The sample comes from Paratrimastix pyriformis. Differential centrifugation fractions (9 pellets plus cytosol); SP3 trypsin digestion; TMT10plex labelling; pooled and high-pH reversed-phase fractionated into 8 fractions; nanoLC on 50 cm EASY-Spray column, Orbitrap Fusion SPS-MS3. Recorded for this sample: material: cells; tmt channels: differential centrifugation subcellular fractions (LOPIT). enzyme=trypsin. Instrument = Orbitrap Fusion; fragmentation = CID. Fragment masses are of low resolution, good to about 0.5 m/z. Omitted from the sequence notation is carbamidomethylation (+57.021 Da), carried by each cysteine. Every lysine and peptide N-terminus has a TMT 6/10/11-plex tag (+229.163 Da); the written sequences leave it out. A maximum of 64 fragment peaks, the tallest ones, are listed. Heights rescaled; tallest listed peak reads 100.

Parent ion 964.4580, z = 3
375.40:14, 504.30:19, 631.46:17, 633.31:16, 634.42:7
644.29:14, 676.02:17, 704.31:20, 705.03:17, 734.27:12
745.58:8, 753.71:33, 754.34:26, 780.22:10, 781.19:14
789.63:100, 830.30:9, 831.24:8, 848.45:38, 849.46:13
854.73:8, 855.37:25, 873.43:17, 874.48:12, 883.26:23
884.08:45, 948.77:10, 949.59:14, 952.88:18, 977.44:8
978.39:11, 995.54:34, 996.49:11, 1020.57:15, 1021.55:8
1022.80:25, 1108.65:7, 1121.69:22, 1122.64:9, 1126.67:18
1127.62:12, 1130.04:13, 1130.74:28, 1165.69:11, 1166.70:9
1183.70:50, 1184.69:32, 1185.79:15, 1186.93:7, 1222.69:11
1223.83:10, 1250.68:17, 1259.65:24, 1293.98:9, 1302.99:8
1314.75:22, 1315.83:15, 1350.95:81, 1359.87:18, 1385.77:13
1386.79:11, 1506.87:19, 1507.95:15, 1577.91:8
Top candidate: WEVNN(deam)FTTGAGVAMGMFNTEESIR
Certainty: uncertain
Runners-up: WEVN(deam)NFTTGAGVAMGMFNTEESIR - uncertain
Same sequence; the site is what is uncertain.
Protein match: Isocitrate dehydrogenase [NADP] (PAPYR_1538, A0ABQ8USP9)
Organism: Paratrimastix pyriformis
Neutral mass: 2890.352 Da
Marked peaks (first sequence): 375.40 -> y(3), 504.30 -> y(4), 633.31 -> y(5), 848.45 -> y(7), 995.54 -> y(8), 1126.67 -> y(9), 1183.70 -> y(10), 1314.75 -> y(11), 1385.77 -> y(12), 644.29 -> b(3), 873.43 -> b(5), 1020.57 -> b(6), 1121.69 -> b(7), 1222.69 -> b(8), 1350.95 -> b(10), 1506.87 -> b(12), 753.71 -> b(12)++, 1577.91 -> b(13), 789.63 -> b(13)++, 1022.80 -> b(17)++, 1130.04 -> b(19)++, 1302.99 -> b(22)++, 1108.65 -> y(9)-H2O, 1293.98 -> b(22)-H2O++, 634.42 -> y(5) iso1, 849.46 -> y(7) iso1, 874.48 -> b(5) iso1, 996.49 -> y(8) iso1, 1021.55 -> b(6) iso1, 1122.64 -> b(7) iso1, 1127.62 -> y(9) iso1, 1184.69 -> y(10) iso1, 1223.83 -> b(8) iso1, 1315.83 -> y(11) iso1, 1386.79 -> y(12) iso1, 1507.95 -> b(12) iso1